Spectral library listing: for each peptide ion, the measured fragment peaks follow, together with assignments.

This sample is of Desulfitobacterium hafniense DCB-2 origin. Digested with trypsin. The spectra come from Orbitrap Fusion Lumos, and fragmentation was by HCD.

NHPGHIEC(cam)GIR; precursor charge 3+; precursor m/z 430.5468
110.07 999 H immonium
116.07 83
125.11 46
143.12 62
146.08 45
158.09 60 y1-NH3+
162.07 69
165.08 125
166.06 58
167.09 74 int(GH-CO)
175.12 264 y1+
178.06 55
178.25 119
179.09 137
181.10 40
189.08 42
190.06 174
195.09 212 int(GH)
207.09 186
208.95 40
217.07 90
218.06 70 int(C(cam)G)
220.88 115
222.88 136
223.08 46
223.16 123 int(HI-CO)
224.12 128 a2+
230.17 51
235.08 562 b2-NH3+
240.89 77
249.62 59
251.15 46 int(HI)
252.11 383 b2+
258.13 62
260.90 86
264.15 130
271.18 43 y2-NH3+
292.14 215 int(HPG)
316.87 83
318.86 226
329.09 43 int(EC(cam)G-H2O)
336.82 42
336.87 56
345.23 99 y3+
347.10 52 int(EC(cam)G)
376.83 43
377.23 54
394.85 90
412.85 50
442.73 96 y7++
481.20 44
481.79 41
488.23 99 y4-NH3+
498.22 41
505.26 365 y4+
543.25 58 b5+
546.31 59
587.33 55
587.83 166
616.29 118 y5-H2O+
634.30 536 y5+
747.38 420 y6+
884.44 64 y7+
941.47 107 y8+
Chance of being right: 99%

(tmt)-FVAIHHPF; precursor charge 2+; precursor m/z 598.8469
110.07 879 H immonium
110.07 14
110.08 15
166.06 10
178.25 16
202.11 17
214.11 20
230.17 125 cleaved tag
235.12 94 int(HP)
247.13 38 int(HH-CO)
258.10 27
263.14 374 y2+
275.13 35 int(HH)
303.12 10
349.25 58 a1+
364.18 84
377.24 205 b1+
382.19 58 y3-H2O+
399.25 19 b5++
400.20 18 y3+
445.78 14
448.32 64 a2+
453.78 22
475.33 15
476.31 345 b2+
503.36 11
519.35 67 a3+
547.35 999 b3+
564.37 26
632.44 132 a4+
660.43 894 b4+
753.50 15
769.50 184 a5+
797.49 310 b5+
906.56 17 a6+
934.55 11 b6+
Chance of being right: 98%

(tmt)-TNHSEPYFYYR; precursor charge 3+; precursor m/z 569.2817
110.07 868 H immonium
116.07 48
120.08 78 F immonium
136.08 314 Y immonium
156.08 106
158.09 70 y1-NH3+
175.12 246 y1+
178.26 78
206.09 43
230.17 121 cleaved tag
233.13 326 int(PY-CO)
261.12 284 int(PY)
269.15 92
277.67 415
283.15 75 int(YF-CO)
283.15 53 b3-NH3++
291.67 456 b3++
299.14 61
303.22 44 a1+
303.67 75
311.14 114 int(YF)
312.18 105
317.66 101
321.16 160 y2-NH3+
321.18 163
326.18 431 b4-H2O++
326.67 48 b4-NH3++
331.22 131 b1+
335.18 212 b4++
338.18 73 y2+
368.19 53
376.70 98
383.13 42
390.70 90 b5-H2O++
399.70 81 b5++
401.24 39
408.19 182 int(PYF)
417.27 156 a2+
427.25 64 b2-H2O+
444.26 39
445.26 999 b2+
474.21 45 int(YFY)
484.22 98 y3-NH3+
501.25 143 y3+
515.34 48
545.32 44
554.33 179 a3+
565.30 46 b3-NH3+
571.26 49 int(PYFY)
582.32 176 b3+
631.29 50 y9++
648.32 380 y4+
669.36 75 b4+
726.44 53
770.40 84 a5+
798.40 92 b5+
811.38 307 y5+
891.41 57 y6-NH3+
908.43 793 y6+
1019.47 60 y7-H2O+
1020.47 63 y7-H2O+ iso1
1037.48 105 y7+
1124.51 94 y8+
1125.51 107 y8+ iso1
Chance of being right: 99%

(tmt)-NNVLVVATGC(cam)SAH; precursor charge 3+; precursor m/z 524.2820
110.07 419 H immonium
120.08 54
133.04 43 C(cam) immonium
143.12 62 int(VA-CO)
155.08 33 int(AT-H2O)
156.08 819 y1+
167.08 31
167.09 95
171.11 66 int(VA)
171.15 75 int(VV-CO)
173.09 41 int(AT)
175.12 46
194.09 53
195.09 42
199.15 47 int(VV)
209.10 42 y2-H2O+
212.10 72
213.10 192
227.12 171 y2+
230.17 178 cleaved tag
256.66 42
259.08 52
265.17 86
279.17 121
287.08 34
290.16 57
301.10 34 int(TGC(cam)-H2O)
313.17 48
314.15 162 y3+
319.11 52 int(TGC(cam))
330.65 39
335.71 35
339.21 31
344.22 101 b1+
351.19 31
369.20 35
376.28 89
430.26 90 a2+
457.26 37
458.26 999 b2+
459.17 33
474.18 62 y4+
506.26 72
507.24 141
529.33 278 a3+
530.21 58
531.20 241 y5+
557.33 994 b3+
570.38 42
614.24 39 y6-H2O+
632.25 178 y6+
642.42 73 a4+
670.41 966 b4+
683.47 39
685.28 59 y7-H2O+
703.29 188 y7+
705.44 41
741.49 58 a5+
769.48 489 b5+
784.34 33 y8-H2O+
802.35 81 y8+
868.55 52 b6+
892.57 114
901.42 58 y9+
Chance of being right: 99%

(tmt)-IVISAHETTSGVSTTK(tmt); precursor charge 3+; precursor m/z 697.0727
110.07 893 H immonium
178.25 96
181.11 26 int(AH-CO)
185.09 38
209.10 25 int(AH)
230.17 369 cleaved tag
239.12 34 int(HE-CO)
249.10 29 int(HE-H2O)
267.11 101 int(HE)
315.26 66 a1+
343.26 169 b1+
367.23 76
376.28 231 y1+
411.78 193
414.33 27 a2+
425.77 389 b6++
438.27 44
442.33 258 b2+
476.30 81
477.33 254 y2+
490.30 415 b7++
517.82 27
518.81 44
531.81 158 b8-H2O++
539.32 29
540.82 159 b8++
555.41 223 b3+
560.33 34
568.34 27
573.33 105
578.37 207 y3+
582.34 56 b9-H2O++
591.34 39 b9++
596.34 115
614.45 26 a4+
616.85 58
624.43 189 b4-H2O+
625.85 45 b10-H2O++
642.44 485 b4+
645.36 49
647.40 33 y4-H2O+
653.36 50
654.37 103 b11-H2O++
663.37 29 b11++
665.41 647 y4+
667.47 33
669.39 147
679.38 73
685.49 136 a5+
695.47 342 b5-H2O+
712.48 33
713.48 999 b5+
764.48 137 y5+
821.50 287 y6+
822.55 42 a6+
850.54 108 b6+
890.52 33 y7-H2O+
908.53 288 y7+
979.58 64 b7+
991.57 32 y8-H2O+
1009.58 175 y8+
1092.62 30 y9-H2O+
1110.63 204 y9+
1239.67 75 y10+
Chance of being right: 99%